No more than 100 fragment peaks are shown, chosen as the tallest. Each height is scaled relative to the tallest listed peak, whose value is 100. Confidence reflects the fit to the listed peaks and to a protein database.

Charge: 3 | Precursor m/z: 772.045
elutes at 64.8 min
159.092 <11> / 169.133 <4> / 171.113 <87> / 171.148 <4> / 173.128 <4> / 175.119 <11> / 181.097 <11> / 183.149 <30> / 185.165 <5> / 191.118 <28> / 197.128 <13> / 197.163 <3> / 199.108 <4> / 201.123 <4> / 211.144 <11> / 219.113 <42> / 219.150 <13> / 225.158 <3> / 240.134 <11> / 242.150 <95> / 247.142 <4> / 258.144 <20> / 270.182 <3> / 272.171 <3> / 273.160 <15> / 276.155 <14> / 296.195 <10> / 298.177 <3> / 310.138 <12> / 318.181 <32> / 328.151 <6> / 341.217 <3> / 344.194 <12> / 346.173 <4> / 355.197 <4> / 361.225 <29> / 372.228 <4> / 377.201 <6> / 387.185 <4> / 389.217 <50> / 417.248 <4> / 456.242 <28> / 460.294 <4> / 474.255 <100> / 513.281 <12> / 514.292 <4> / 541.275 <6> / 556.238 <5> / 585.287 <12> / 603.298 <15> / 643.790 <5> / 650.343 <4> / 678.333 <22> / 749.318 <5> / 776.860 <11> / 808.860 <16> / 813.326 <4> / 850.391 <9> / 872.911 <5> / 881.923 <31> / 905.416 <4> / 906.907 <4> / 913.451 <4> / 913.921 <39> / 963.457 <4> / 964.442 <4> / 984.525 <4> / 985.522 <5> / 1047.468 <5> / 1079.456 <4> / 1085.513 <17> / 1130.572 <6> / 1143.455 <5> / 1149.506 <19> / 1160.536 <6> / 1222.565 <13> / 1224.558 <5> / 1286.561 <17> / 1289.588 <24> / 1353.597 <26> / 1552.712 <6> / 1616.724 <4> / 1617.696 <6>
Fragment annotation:
y(2): 276.16
y(3): 377.20
y(4): 474.26
y(5): 603.30
y(10): 1149.51
y(11): 1286.56
y(11)²⁺: 643.79
y(14)²⁺: 808.86
y(16)²⁺: 913.92
y(17)²⁺: 963.46
b(2): 171.11
b(3): 242.15
b(4): 389.22
y(2)-H2O: 258.14
y(4)-H2O: 456.24
y(5)-H2O: 585.29
y(10)-CH4SO: 1085.51
y(11)-CH4SO: 1222.57
y(16)-CH4SO²⁺: 881.92
y(16)-NH3²⁺: 905.42
a(4): 361.23
int(VP-CO): 169.13
int(IS-CO): 173.13
int(PT-H2O): 181.10
int(PI-CO): 183.15
int(AF-CO): 191.12
int(VP): 197.13
int(PT): 199.11
int(IS): 201.12
int(PI): 211.14
int(AF): 219.11
int(FV-CO): 219.15
int(FV): 247.14
int(PIS): 298.18
int(EPT-H2O): 310.14
int(VAF): 318.18
int(EPT): 328.15
int(FVP): 344.19
int(PISG): 355.20
int(VAFV): 417.25
int(PISGW): 541.28
int(PISGWH): 678.33
imm W: 159.09
Rank 1: AVAFVPISGWHGDNM[Oxidation]IEPTEK (0.99)
PTMs: oxidation on M15 | Elemental formula: C104H156N26O32S | Explained intensity: 77% | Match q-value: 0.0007

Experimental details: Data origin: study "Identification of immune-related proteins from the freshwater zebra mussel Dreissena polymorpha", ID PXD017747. Taxon: Dreissena polymorpha. Cleavage enzyme: trypsin. The spectra were recorded on Q Exactive HF.